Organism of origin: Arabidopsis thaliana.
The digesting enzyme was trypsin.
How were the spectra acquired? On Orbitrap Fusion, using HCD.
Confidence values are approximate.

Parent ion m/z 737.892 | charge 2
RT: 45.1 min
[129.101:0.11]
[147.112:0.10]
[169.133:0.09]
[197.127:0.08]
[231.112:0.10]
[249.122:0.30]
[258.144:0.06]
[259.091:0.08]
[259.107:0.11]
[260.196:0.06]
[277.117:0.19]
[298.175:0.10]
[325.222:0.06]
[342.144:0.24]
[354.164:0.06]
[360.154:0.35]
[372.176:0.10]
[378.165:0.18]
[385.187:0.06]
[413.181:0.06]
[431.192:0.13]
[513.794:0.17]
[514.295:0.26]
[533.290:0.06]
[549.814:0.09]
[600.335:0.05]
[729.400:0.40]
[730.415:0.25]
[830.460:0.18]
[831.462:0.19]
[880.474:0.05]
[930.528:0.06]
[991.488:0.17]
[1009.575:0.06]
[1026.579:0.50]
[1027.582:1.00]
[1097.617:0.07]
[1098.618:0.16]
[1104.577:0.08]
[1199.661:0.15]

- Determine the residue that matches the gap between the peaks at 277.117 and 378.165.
  Here the gap is 101.048, a match for threonine (T) with its residue mass of 101.048.

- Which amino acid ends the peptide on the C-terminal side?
  Lysine, symbol K.

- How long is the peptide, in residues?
  A total of 13 residues.

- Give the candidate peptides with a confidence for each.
  1. EFTAPVTPVKEEK, very high, 99%

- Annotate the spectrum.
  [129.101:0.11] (y1-18)
[147.112:0.10] (y1)
[169.133:0.09] (int. PV-28)
[197.127:0.08] (int. PV)
[231.112:0.10] (n/a)
[249.122:0.30] (a2)
[258.144:0.06] (y2-18)
[259.091:0.08] (int. EE)
[259.107:0.11] (b2-18)
[260.196:0.06] (n/a)
[277.117:0.19] (b2)
[298.175:0.10] (int. PVT)
[325.222:0.06] (int. PVK)
[342.144:0.24] (n/a)
[354.164:0.06] (n/a)
[360.154:0.35] (b3-18)
[372.176:0.10] (n/a)
[378.165:0.18] (b3)
[385.187:0.06] (n/a)
[413.181:0.06] (n/a)
[431.192:0.13] (b4-18)
[513.794:0.17] (y9^2)
[514.295:0.26] (n/a)
[533.290:0.06] (y4)
[549.814:0.09] (n/a)
[600.335:0.05] (n/a)
[729.400:0.40] (n/a)
[730.415:0.25] (n/a)
[830.460:0.18] (y7)
[831.462:0.19] (n/a)
[880.474:0.05] (n/a)
[930.528:0.06] (n/a)
[991.488:0.17] (n/a)
[1009.575:0.06] (n/a)
[1026.579:0.50] (y9)
[1027.582:1.00] (n/a)
[1097.617:0.07] (y10)
[1098.618:0.16] (n/a)
[1104.577:0.08] (n/a)
[1199.661:0.15] (n/a)

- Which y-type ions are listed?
  y1, y4, y7, y9 and y10.